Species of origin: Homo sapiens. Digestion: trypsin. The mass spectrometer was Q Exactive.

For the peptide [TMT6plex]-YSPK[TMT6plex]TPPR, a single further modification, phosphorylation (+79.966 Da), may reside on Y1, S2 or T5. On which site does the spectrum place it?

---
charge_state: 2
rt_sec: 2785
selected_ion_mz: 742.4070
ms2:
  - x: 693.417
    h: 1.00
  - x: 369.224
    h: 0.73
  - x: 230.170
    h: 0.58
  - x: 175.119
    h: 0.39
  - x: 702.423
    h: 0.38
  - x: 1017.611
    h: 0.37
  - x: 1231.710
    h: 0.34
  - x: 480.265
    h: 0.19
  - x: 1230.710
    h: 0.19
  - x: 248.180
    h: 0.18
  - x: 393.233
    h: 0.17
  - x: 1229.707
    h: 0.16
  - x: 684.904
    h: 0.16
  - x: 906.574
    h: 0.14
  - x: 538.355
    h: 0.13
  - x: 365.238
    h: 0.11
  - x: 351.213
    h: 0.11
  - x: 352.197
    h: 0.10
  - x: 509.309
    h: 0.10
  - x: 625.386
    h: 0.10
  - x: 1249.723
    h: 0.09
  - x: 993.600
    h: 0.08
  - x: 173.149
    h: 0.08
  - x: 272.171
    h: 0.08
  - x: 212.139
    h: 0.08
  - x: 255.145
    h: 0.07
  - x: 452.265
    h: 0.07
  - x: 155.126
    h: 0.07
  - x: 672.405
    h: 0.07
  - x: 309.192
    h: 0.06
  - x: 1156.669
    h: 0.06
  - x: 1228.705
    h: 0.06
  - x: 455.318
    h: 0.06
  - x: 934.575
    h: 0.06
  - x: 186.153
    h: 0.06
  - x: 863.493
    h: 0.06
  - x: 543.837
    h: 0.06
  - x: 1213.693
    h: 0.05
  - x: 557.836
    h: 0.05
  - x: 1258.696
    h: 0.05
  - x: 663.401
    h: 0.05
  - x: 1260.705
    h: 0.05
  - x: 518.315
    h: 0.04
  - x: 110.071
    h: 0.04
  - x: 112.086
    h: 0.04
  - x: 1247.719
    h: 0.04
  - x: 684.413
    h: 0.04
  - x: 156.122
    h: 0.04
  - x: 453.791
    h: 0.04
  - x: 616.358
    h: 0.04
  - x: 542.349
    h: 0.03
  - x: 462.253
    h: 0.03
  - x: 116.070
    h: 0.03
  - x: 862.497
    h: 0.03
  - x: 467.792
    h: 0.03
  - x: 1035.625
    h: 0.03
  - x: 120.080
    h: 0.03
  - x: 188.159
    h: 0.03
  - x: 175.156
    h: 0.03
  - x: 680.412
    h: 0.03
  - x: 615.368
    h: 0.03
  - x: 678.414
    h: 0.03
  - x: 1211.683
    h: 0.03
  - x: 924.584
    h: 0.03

The position is T5, as in [TMT6plex]-YSPK[TMT6plex]T[Phospho]PPR. The signal assigned to b4++ at 467.792, b2 at 480.265 and b4 at 934.575 is compatible with T5 and not with S2. b1 at 393.233, b2 at 480.265 and b4 at 934.575 can be matched with the modification on T5, but not with it on Y1.

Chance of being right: 99%
Peak assignments:
| m/z | ion |
|---|---|
| 175.119 | y1 |
| 272.171 | y2 |
| 369.224 | y3 |
| 393.233 | b1 |
| 480.265 | b2 |
| 934.575 | b4 |
| 467.792 | b4++ |
| 255.145 | y2-NH3 |
| 351.213 | y3-H2O |
| 352.197 | y3-NH3 |
| 906.574 | y6-H3PO4 |
| 453.791 | y6-H3PO4++ |
| 993.600 | y7-H3PO4 |
| 462.253 | b2-H2O |
| 1017.611 | b5-H3PO4 |
| 509.309 | b5-H3PO4++ |
| 557.836 | b6-H3PO4++ |
| 365.238 | a1 |
| 452.265 | a2 |
| 693.417 | parent-H3PO4++ |
| 455.318 | internal PK[TMT6plex] |
| 542.349 | internal SPK[TMT6plex] |
| 112.086 | immonium R-NH3 |
| 230.170 | tag ion |